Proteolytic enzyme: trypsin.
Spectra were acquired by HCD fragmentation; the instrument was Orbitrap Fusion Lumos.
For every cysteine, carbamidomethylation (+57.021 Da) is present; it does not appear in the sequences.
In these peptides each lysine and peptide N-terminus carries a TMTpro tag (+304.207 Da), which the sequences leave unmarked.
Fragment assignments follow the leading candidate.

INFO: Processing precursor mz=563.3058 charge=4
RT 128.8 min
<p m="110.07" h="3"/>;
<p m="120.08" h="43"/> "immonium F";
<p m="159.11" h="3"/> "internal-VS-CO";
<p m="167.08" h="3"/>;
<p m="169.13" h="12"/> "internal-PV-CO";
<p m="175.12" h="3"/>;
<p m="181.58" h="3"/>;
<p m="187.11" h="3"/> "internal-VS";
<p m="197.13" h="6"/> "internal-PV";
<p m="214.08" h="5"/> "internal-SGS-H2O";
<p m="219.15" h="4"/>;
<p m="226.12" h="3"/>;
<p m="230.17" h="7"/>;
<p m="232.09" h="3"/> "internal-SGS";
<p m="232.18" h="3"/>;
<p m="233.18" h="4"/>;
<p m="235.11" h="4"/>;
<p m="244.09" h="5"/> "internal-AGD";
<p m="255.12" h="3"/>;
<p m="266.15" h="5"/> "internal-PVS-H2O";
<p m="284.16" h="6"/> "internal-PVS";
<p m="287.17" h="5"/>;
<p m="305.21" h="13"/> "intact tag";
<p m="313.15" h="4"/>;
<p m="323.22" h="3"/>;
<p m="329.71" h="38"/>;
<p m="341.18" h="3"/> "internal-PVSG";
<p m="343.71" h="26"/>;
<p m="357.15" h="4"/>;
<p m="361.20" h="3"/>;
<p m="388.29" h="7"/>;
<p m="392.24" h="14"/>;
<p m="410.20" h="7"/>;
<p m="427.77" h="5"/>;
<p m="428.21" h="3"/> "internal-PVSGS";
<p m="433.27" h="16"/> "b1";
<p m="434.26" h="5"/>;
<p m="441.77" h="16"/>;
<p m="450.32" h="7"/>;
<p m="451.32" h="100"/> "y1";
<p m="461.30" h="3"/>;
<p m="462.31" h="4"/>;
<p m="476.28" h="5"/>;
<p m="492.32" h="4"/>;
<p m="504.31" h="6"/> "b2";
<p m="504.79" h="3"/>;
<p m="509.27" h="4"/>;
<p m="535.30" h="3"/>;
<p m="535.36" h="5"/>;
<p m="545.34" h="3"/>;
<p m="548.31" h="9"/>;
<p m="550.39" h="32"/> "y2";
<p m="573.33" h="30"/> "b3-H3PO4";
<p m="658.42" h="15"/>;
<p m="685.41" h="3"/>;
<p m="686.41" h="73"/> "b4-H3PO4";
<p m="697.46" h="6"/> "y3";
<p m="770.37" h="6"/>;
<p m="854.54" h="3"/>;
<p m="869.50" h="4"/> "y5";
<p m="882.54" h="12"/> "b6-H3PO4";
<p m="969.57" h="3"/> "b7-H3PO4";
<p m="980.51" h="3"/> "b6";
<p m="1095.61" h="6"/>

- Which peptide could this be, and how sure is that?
  QAS(ph)LPVSGSVAGDFVK
Estimated probability: 0.99

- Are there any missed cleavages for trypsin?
  No.